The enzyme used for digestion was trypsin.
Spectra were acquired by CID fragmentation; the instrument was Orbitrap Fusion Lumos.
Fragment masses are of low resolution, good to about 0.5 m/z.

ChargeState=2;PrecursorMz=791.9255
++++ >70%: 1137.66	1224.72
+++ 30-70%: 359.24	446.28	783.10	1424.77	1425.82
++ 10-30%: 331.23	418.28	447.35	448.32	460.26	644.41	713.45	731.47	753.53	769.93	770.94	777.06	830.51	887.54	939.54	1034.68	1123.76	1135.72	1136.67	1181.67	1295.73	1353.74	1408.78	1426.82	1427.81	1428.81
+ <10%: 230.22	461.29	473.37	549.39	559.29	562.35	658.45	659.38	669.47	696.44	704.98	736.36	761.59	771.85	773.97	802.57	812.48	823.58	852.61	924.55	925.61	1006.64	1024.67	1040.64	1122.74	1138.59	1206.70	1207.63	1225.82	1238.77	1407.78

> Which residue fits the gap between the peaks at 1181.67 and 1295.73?
Taking the difference yields 114.06, in agreement with asparagine (N), residue mass 114.04.

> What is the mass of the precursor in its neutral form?
A neutral mass of 1581.836 Da follows from (m/z − 1.00728) × 2.

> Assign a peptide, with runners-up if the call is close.
(+229.16)-ESPTSVGFFNLR
Conf.: 99%
Close rivals: none

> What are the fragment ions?
ion	m/z
y10+	1137.66
y11+	1224.72
p-H2O++	783.10
b2+	446.28
b1+	359.24
y6+	753.53
b8+	1034.68
b7+	887.54
b6+	830.51
b10+	1295.73
b11+	1408.78
a1+	331.23
b5+	731.47
b9+	1181.67
a2+	418.28
y8+	939.54
b4+	644.41
b5-H2O+	713.45
b6-H2O+	812.48
y10+ isotope	1138.59
y7+	852.61
y11+ isotope	1225.82
a8+	1006.64
y9+	1040.64
y11-H2O+	1206.70
y5+	696.44
y4+	549.39
y6-NH3+	736.36

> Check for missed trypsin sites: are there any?
None.